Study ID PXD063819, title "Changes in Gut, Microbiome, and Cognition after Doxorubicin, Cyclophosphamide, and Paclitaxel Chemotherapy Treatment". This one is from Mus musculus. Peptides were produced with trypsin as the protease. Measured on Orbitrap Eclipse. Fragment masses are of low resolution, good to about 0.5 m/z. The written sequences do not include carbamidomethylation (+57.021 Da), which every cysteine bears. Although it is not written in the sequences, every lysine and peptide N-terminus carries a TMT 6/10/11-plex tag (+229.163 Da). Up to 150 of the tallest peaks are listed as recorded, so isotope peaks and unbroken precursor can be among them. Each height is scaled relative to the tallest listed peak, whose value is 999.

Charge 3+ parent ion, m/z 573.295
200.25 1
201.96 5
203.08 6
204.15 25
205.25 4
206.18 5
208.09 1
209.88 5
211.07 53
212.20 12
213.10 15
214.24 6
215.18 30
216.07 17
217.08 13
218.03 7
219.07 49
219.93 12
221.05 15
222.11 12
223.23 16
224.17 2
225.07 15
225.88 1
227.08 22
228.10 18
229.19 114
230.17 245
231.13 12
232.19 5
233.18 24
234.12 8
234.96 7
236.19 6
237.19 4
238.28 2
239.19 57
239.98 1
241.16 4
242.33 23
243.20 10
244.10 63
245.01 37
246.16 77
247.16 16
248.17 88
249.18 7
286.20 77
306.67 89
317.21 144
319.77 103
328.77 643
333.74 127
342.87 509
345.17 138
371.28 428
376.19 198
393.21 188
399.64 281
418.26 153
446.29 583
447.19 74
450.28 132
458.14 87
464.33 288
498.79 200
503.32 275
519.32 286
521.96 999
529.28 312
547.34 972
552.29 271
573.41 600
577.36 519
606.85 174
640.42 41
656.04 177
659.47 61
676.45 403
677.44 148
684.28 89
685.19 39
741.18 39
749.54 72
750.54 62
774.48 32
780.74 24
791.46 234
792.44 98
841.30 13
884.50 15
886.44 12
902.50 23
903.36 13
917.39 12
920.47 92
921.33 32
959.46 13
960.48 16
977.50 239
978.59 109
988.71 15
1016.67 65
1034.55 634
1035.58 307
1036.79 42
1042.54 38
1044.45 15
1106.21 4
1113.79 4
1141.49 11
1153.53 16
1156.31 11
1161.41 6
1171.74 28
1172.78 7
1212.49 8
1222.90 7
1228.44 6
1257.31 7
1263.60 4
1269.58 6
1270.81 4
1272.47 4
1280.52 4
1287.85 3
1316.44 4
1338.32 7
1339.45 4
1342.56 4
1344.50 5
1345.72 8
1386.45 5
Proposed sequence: SETHGGEDVAIFAR - 99%
Mods: only the fixed ones; Chemical formula: C71[13C]4H117N20[15N]O25; Calculated monoisotopic mass: 1716.8634 Da; Intensity explained: 66%; Bond coverage: 12 of 13; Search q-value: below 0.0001; Neutral mass: 1716.863 Da
Annotation: 229.19 y2-17 | 246.16 y2 | 317.21 b1 | 342.87 b4^2 | 371.28 b5^2 | 376.19 y3-17 | 393.21 y3 | 399.64 b6^2 | 418.26 a2 | 446.29 b2 | 447.19 b2 iso1 | 464.33 b7^2 | 519.32 a3 | 521.96 b8^2 | 529.28 b3-18 | 547.34 b3 | 577.36 y5 | 606.85 b10^2 | 659.47 y6-17 | 676.45 y6 | 677.44 y6 iso1 | 684.28 b4 | 685.19 b4 iso1 | 774.48 y7-17 | 791.46 y7 | 792.44 y7 iso1 | 902.50 y8-18 | 903.36 y8-18 iso1 | 920.47 y8 | 921.33 y8 iso1 | 977.50 y9 | 978.59 y9 iso1 | 1034.55 y10 | 1035.58 y10 iso1 | 1042.54 b8 | 1171.74 y11 | 1172.78 y11 iso1